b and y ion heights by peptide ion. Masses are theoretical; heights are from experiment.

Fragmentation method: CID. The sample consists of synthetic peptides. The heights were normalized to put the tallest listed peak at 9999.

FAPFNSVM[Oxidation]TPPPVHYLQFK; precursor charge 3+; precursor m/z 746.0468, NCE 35
m/z 613.340 (I=1819) (y10^2)
m/z 737.382 (I=1819) (y12^2)
m/z 786.916 (I=1819) (y13^2)
m/z 830.432 (I=1819) (y14^2)
m/z 887.453 (I=2727) (y15^2)
m/z 960.987 (I=909) (y16^2)
m/z 1009.514 (I=9999) (y17^2)

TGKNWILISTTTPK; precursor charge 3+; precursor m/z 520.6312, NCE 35
m/z 244.166 (I=400) (y2)
m/z 287.171 (I=900) (b3)
m/z 317.674 (I=200) (y6^2)
m/z 345.213 (I=1200) (y3)
m/z 350.692 (I=3401) (b6^2)
m/z 374.216 (I=2400) (y7^2)
m/z 407.235 (I=6899) (b7^2)
m/z 430.758 (I=2800) (y8^2)
m/z 446.261 (I=1700) (y4)
m/z 463.777 (I=8100) (b8^2)
m/z 487.300 (I=200) (y9^2)
m/z 507.293 (I=2600) (b9^2)
m/z 547.309 (I=2700) (y5)
m/z 557.816 (I=400) (b10^2)
m/z 587.294 (I=800) (b5)
m/z 608.340 (I=1300) (b11^2)
m/z 634.341 (I=9999) (y6)
m/z 637.361 (I=400) (y11^2)
m/z 658.864 (I=400) (b12^2)
m/z 700.378 (I=3601) (b6)
m/z 701.409 (I=900) (y12^2)
m/z 707.390 (I=200) (b13^2)
m/z 729.919 (I=500) (y13^2)
m/z 747.425 (I=6098) (y7)
m/z 813.462 (I=3999) (b7)
m/z 860.509 (I=4899) (y8)
m/z 926.546 (I=300) (b8)

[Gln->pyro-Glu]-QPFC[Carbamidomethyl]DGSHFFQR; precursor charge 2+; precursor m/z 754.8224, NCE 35
m/z 303.178 (I=700) (y2)
m/z 356.160 (I=400) (b3)
m/z 411.206 (I=100) (y6^2)
m/z 439.717 (I=1000) (y7^2)
m/z 450.246 (I=3899) (y3)
m/z 497.230 (I=700) (y8^2)
m/z 516.191 (I=400) (b4)
m/z 530.203 (I=500) (b9^2)
m/z 577.246 (I=1500) (y9^2)
m/z 597.314 (I=5200) (y4)
m/z 631.218 (I=1000) (b5)
m/z 650.780 (I=2800) (y10^2)
m/z 667.767 (I=300) (b11^2)
m/z 688.240 (I=200) (b6)
m/z 699.306 (I=300) (y11^2)
m/z 734.373 (I=3000) (y5)
m/z 775.272 (I=200) (b7)
m/z 821.405 (I=1700) (y6)
m/z 878.427 (I=9999) (y7)
m/z 912.331 (I=2099) (b8)
m/z 993.454 (I=3999) (y8)
m/z 1059.399 (I=2400) (b9)
m/z 1153.484 (I=200) (y9)
m/z 1206.467 (I=1100) (b10)
m/z 1300.553 (I=200) (y10)
m/z 1334.526 (I=1000) (b11)

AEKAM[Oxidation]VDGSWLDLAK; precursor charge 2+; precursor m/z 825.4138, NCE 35
m/z 329.182 (I=625) (b3)
m/z 331.234 (I=1500) (y3)
m/z 400.219 (I=2125) (b4)
m/z 409.689 (I=125) (b8^2)
m/z 416.732 (I=125) (y7^2)
m/z 445.243 (I=250) (y8^2)
m/z 446.261 (I=1875) (y4)
m/z 546.245 (I=250) (b10^2)
m/z 547.254 (I=1750) (b5)
m/z 552.290 (I=125) (y10^2)
m/z 559.345 (I=1000) (y5)
m/z 625.808 (I=500) (y11^2)
m/z 646.323 (I=3125) (b6)
m/z 660.300 (I=750) (b12^2)
m/z 661.326 (I=375) (y12^2)
m/z 716.842 (I=1125) (b13^2)
m/z 725.374 (I=9999) (y13^2)
m/z 745.424 (I=1999) (y6)
m/z 752.361 (I=1500) (b14^2)
m/z 761.350 (I=6874) (b7)
m/z 789.895 (I=2250) (y14^2)
m/z 818.371 (I=375) (b8)
m/z 832.456 (I=1000) (y7)
m/z 889.478 (I=7875) (y8)
m/z 905.403 (I=875) (b9)
m/z 1004.505 (I=7997) (y9)
m/z 1091.483 (I=625) (b10)
m/z 1103.573 (I=4499) (y10)
m/z 1204.567 (I=1500) (b11)
m/z 1250.609 (I=3999) (y11)
m/z 1319.594 (I=3000) (b12)
m/z 1321.646 (I=5000) (y12)
m/z 1432.678 (I=1374) (b13)
m/z 1503.715 (I=1625) (b14)

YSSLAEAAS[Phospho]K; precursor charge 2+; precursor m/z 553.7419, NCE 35
m/z 251.103 (I=5200) (b2)
m/z 314.111 (I=900) (y2)
m/z 328.636 (I=100) (y6^2)
m/z 338.135 (I=600) (b3)
m/z 385.148 (I=700) (y3)
m/z 428.694 (I=500) (y8^2)
m/z 451.219 (I=1500) (b4)
m/z 456.185 (I=3601) (y4)
m/z 472.210 (I=400) (y9^2)
m/z 522.256 (I=2800) (b5)
m/z 585.228 (I=1800) (y5)
m/z 651.298 (I=1300) (b6)
m/z 656.265 (I=7201) (y6)
m/z 722.336 (I=600) (b7)
m/z 769.349 (I=1999) (y7)
m/z 793.373 (I=800) (b8)
m/z 856.381 (I=9999) (y8)
m/z 943.413 (I=1300) (y9)
m/z 960.371 (I=200) (b9)

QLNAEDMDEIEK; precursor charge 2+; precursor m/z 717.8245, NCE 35
m/z 242.150 (I=600) (b2)
m/z 276.155 (I=800) (y2)
m/z 356.193 (I=200) (b3)
m/z 382.678 (I=500) (y6^2)
m/z 389.239 (I=1100) (y3)
m/z 427.230 (I=300) (b4)
m/z 440.192 (I=900) (y7^2)
m/z 518.282 (I=1400) (y4)
m/z 540.232 (I=500) (y9^2)
m/z 556.273 (I=500) (b5)
m/z 597.253 (I=1400) (y10^2)
m/z 633.309 (I=2500) (y5)
m/z 653.795 (I=2500) (y11^2)
m/z 671.299 (I=300) (b6)
m/z 764.349 (I=2900) (y6)
m/z 802.340 (I=200) (b7)
m/z 879.376 (I=9999) (y7)
m/z 917.367 (I=300) (b8)
m/z 1008.419 (I=6098) (y8)
m/z 1046.410 (I=200) (b9)
m/z 1079.456 (I=2800) (y9)
m/z 1159.494 (I=300) (b10)
m/z 1193.499 (I=4499) (y10)
m/z 1288.536 (I=600) (b11)

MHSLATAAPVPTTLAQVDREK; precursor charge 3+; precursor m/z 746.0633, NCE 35
m/z 269.107 (I=1600) (b2)
m/z 270.634 (I=200) (b5^2)
m/z 356.139 (I=500) (b3)
m/z 356.676 (I=200) (b7^2)
m/z 423.227 (I=100) (y7^2)
m/z 432.257 (I=300) (y3)
m/z 440.721 (I=100) (b9^2)
m/z 469.223 (I=300) (b4)
m/z 530.293 (I=200) (y9^2)
m/z 540.260 (I=1000) (b5)
m/z 580.817 (I=100) (y10^2)
m/z 629.344 (I=900) (y11^2)
m/z 639.829 (I=100) (b13^2)
m/z 641.308 (I=600) (b6)
m/z 646.352 (I=200) (y5)
m/z 678.878 (I=200) (y12^2)
m/z 696.371 (I=700) (b14^2)
m/z 712.345 (I=700) (b7)
m/z 727.404 (I=2099) (y13^2)
m/z 731.890 (I=200) (b15^2)
m/z 762.923 (I=2199) (y14^2)
m/z 774.410 (I=200) (y6)
m/z 783.382 (I=600) (b8)
m/z 795.919 (I=100) (b16^2)
m/z 798.441 (I=2199) (y15^2)
m/z 845.448 (I=200) (y7)
m/z 848.965 (I=4899) (y16^2)
m/z 884.484 (I=4699) (y17^2)
m/z 902.967 (I=100) (b18^2)
m/z 941.026 (I=5800) (y18^2)
m/z 958.532 (I=200) (y8)
m/z 979.503 (I=100) (b10)
m/z 981.017 (I=200) (b19^2)
m/z 984.542 (I=9999) (y19^2)
m/z 1045.539 (I=200) (b20^2)
m/z 1257.680 (I=300) (y11)
m/z 1453.801 (I=200) (y13)

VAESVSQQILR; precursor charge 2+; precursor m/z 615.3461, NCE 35
m/z 175.119 (I=300) (y1)
m/z 288.203 (I=2199) (y2)
m/z 300.155 (I=600) (b3)
m/z 387.187 (I=700) (b4)
m/z 401.287 (I=1400) (y3)
m/z 465.772 (I=100) (y8^2)
m/z 486.256 (I=1899) (b5)
m/z 529.346 (I=1999) (y4)
m/z 530.293 (I=2400) (y9^2)
m/z 565.812 (I=700) (y10^2)
m/z 573.288 (I=300) (b6)
m/z 657.404 (I=1700) (y5)
m/z 701.346 (I=500) (b7)
m/z 744.436 (I=9999) (y6)
m/z 829.405 (I=500) (b8)
m/z 843.505 (I=1500) (y7)
m/z 930.537 (I=2199) (y8)
m/z 942.489 (I=1100) (b9)
m/z 1055.573 (I=1100) (b10)
m/z 1059.579 (I=700) (y9)

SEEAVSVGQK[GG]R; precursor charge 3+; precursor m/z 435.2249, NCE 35
m/z 217.082 (I=1700) (b2)
m/z 301.672 (I=700) (y4^2)
m/z 346.124 (I=200) (b3)
m/z 351.206 (I=600) (y5^2)
m/z 394.722 (I=900) (y6^2)
m/z 417.257 (I=600) (y2)
m/z 444.257 (I=600) (y7^2)
m/z 479.775 (I=1700) (y8^2)
m/z 516.230 (I=300) (b5)
m/z 544.296 (I=9999) (y9^2)
m/z 602.337 (I=1300) (y4)
m/z 603.262 (I=500) (b6)
m/z 608.818 (I=200) (y10^2)
m/z 701.405 (I=200) (y5)
m/z 788.437 (I=300) (y6)

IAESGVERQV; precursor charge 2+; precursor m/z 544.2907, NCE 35
m/z 185.128 (I=816) (b2)
m/z 246.145 (I=1428) (y2)
m/z 314.171 (I=1632) (b3)
m/z 401.203 (I=1020) (b4)
m/z 402.246 (I=1428) (y3)
m/z 421.722 (I=816) (b8^2)
m/z 452.230 (I=1632) (y8^2)
m/z 485.751 (I=9999) (b9^2)
m/z 487.749 (I=1224) (y9^2)
m/z 531.289 (I=2654) (y4)
m/z 557.293 (I=612) (b6)
m/z 630.357 (I=612) (y5)
m/z 686.336 (I=612) (b7)
m/z 687.378 (I=2041) (y6)
m/z 774.410 (I=2245) (y7)
m/z 842.437 (I=1020) (b8)
m/z 903.453 (I=1428) (y8)
m/z 970.495 (I=612) (b9)
m/z 974.490 (I=408) (y9)

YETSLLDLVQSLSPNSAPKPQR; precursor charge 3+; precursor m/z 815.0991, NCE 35
m/z 264.666 (I=400) (y4^2)
m/z 293.113 (I=600) (b2)
m/z 348.711 (I=100) (y6^2)
m/z 394.161 (I=300) (b3)
m/z 400.230 (I=200) (y3)
m/z 497.775 (I=1400) (y9^2)
m/z 541.291 (I=2099) (y10^2)
m/z 594.277 (I=400) (b5)
m/z 597.833 (I=400) (y11^2)
m/z 625.378 (I=600) (y5)
m/z 641.349 (I=1000) (y12^2)
m/z 696.415 (I=500) (y6)
m/z 705.378 (I=2300) (y13^2)
m/z 707.361 (I=400) (b6)
m/z 754.913 (I=1899) (y14^2)
m/z 783.447 (I=300) (y7)
m/z 868.968 (I=3899) (y16^2)
m/z 925.510 (I=6498) (y17^2)
m/z 935.472 (I=300) (b8)
m/z 982.052 (I=1500) (y18^2)
m/z 994.543 (I=200) (y9)
m/z 1025.568 (I=2600) (y19^2)
m/z 1034.540 (I=500) (b9)
m/z 1076.092 (I=9999) (y20^2)
m/z 1081.575 (I=200) (y10)
m/z 1140.613 (I=300) (y21^2)
m/z 1162.599 (I=200) (b10)
m/z 1362.715 (I=100) (b12)
m/z 1449.747 (I=100) (b13)

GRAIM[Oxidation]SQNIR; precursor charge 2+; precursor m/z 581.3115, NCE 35
m/z 175.119 (I=3332) (y1)
m/z 494.256 (I=6664) (b9^2)
m/z 545.286 (I=6664) (b5)
m/z 617.337 (I=6664) (y5)
m/z 764.372 (I=6664) (y6)
m/z 874.420 (I=3332) (b8)
m/z 948.493 (I=6664) (y8)
m/z 987.504 (I=9999) (b9)

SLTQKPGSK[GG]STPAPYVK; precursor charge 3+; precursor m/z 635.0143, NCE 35
m/z 201.123 (I=300) (b2)
m/z 302.171 (I=300) (b3)
m/z 337.697 (I=300) (y6^2)
m/z 388.221 (I=100) (y7^2)
m/z 430.230 (I=300) (b4)
m/z 506.297 (I=900) (y4)
m/z 521.288 (I=200) (b9^2)
m/z 552.806 (I=300) (y9^2)
m/z 558.325 (I=500) (b5)
m/z 564.804 (I=300) (b10^2)
m/z 577.334 (I=200) (y5)
m/z 596.322 (I=200) (y10^2)
m/z 615.328 (I=1400) (b11^2)
m/z 673.359 (I=1600) (y12^2)
m/z 674.387 (I=4499) (y6)
m/z 699.373 (I=200) (b13^2)
m/z 737.407 (I=1100) (y13^2)
m/z 775.435 (I=800) (y7)
m/z 799.431 (I=200) (b8)
m/z 801.436 (I=1100) (y14^2)
m/z 829.431 (I=200) (b15^2)
m/z 851.960 (I=9999) (y15^2)
m/z 862.467 (I=900) (y8)
m/z 878.965 (I=400) (b16^2)